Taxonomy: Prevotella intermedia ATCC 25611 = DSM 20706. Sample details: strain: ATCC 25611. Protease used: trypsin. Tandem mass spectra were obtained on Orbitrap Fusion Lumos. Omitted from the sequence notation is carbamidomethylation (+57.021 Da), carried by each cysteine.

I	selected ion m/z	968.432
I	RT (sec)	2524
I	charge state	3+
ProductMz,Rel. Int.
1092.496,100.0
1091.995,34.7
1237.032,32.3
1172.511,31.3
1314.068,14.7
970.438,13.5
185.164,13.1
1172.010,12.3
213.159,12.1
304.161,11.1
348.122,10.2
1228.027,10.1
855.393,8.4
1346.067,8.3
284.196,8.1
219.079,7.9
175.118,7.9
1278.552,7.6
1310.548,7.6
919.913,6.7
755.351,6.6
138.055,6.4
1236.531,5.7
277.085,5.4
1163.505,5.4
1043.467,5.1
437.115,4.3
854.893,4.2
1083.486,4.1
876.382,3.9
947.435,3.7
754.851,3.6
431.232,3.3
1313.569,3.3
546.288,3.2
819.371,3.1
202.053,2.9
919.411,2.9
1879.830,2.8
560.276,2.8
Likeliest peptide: VLAM[Oxidation]ECPFTEAEFEN[Deamidated]TGREELEER [0.85]
Formula: C122H187N31O47S2 | Calculated mass: 2902.2637 Da | Stretches of unproven order: V1-L2, P7-F8, A11-E12, F13-E20, L21-E22
Explained peaks: 175.118 y1 | 185.164 a2 | 213.159 b2 | 219.079 internal AM[Oxidation] | 277.085 internal M[Oxidation]E | 284.196 b3 | 304.161 y2 | 348.122 internal AM[Oxidation]E | 431.232 b4 | 437.115 internal M[Oxidation]EC | 546.288 y4 | 560.276 b5 | 755.351 y12++ | 855.393 y14++ | 919.913 y15++ | 970.438 y16++ | 1083.486 y18-H2O++ | 1092.496 y18++ | 1163.505 y19-H2O++ | 1172.511 y19++ | 1228.027 y20-H2O++ | 1237.032 y20++ | 1278.552 y21-CH4SO++ | 1310.548 y21++ | 1314.068 y22-CH4SO++ | 1346.067 y22++